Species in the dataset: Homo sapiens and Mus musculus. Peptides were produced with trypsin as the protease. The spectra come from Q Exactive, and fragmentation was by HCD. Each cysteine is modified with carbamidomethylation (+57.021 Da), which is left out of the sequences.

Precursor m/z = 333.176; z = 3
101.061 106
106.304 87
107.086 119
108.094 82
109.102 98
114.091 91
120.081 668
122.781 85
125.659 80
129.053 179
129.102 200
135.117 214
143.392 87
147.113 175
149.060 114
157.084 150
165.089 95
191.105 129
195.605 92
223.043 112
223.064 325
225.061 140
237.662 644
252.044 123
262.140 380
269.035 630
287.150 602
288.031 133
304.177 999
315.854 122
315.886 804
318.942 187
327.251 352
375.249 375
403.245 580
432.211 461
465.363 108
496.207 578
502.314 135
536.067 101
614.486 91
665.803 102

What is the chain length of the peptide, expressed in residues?
It has 8 residues.

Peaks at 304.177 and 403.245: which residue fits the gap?
A residue mass of 99.068, that of valine (V), matches the observed gap of 99.068.

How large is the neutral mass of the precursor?
996.506 Da, found by subtracting 1.00728 from the m/z and multiplying the difference by 3.

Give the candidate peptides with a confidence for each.
- FRVVSM[Oxidation]DK (99%)

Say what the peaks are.
b2 at 304.177; imm(F) at 120.081; b2-NH3 at 287.150; b3 at 403.245; y4 at 496.207; y4-CH4SO at 432.211; y2 at 262.140; a3 at 375.249; y1-H2O at 129.102; y1 at 147.113; b4 at 502.314

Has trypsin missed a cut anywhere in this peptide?
Missed cleavage count: 1; located after R2.

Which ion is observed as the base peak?
m/z: 304.177 | Ion: b2 | Description: the first 2 residues (FR), charge 1+

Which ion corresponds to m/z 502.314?
mz=502.314; ion=b4; description=the first 4 residues (FRVV), charge 1+

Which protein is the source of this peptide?
Murinoglobulin-1 (Mug1, P28665, Mus musculus), residues 146 to 153; the same sequence is also encoded elsewhere (other genes: 2).